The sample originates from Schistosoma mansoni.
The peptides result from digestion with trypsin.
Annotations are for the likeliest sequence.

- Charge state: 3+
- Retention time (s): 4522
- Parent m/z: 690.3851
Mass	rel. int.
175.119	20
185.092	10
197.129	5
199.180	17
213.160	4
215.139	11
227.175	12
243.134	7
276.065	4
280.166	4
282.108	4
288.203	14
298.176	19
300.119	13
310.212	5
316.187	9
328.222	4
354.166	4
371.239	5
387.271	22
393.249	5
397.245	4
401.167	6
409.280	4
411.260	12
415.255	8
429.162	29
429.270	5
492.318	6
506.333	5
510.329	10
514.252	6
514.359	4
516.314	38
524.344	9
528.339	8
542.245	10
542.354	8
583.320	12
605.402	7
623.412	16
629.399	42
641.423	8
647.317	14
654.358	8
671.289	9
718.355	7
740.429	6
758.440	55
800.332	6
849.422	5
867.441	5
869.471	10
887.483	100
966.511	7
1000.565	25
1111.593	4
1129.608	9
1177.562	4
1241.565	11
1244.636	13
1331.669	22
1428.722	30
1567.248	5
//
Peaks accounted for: 175.119 is y1 +R, 288.203 is y2 +I, 387.271 is y3 +V, 516.314 is y4 +E, 629.399 is y5 +L, 758.440 is y6 +E, 887.483 is y7 +E, 1000.565 is y8 +I, 1129.608 is y9 +E, 1244.636 is y10 +D, 1331.669 is y11 +S, 1428.722 is y12 +P, 227.175 is b2 +LL, 328.222 is b3 +T, 429.270 is b4 +T, 542.354 is b5 +L, 641.423 is b6 +V, 740.429 is y6-H2O, 869.471 is y7-H2O, 1111.593 is y9-H2O, 310.212 is b3-H2O, 411.260 is b4-H2O, 524.344 is b5-H2O, 623.412 is b6-H2O, 199.180 is a2, 514.359 is a5, 185.092 is PS internal, 197.129 is VP internal, 213.160 is LV internal, 215.139 is LT internal, 243.134 is EI internal, 282.108 is PSD-H2O internal, 298.176 is LTT-H2O internal, 300.119 is PSD internal, 316.187 is LTT internal, 397.245 is LVPS internal, 415.255 is TTLV internal, 429.162 is PSDE internal, 542.245 is PSDEI internal, 671.289 is PSDEIE internal
First choice: LLTTLVPSDEIEELEVIR
Reliability: 99%
PTMs: none
Mass error: +1.5 ppm
Matched intensity: 81%
From protein: Spectrin beta chain (A0A3Q0KNV9)
Protein positions: 876-893
Observed mass: 2068.133 Da
Residues whose order the peaks leave open: none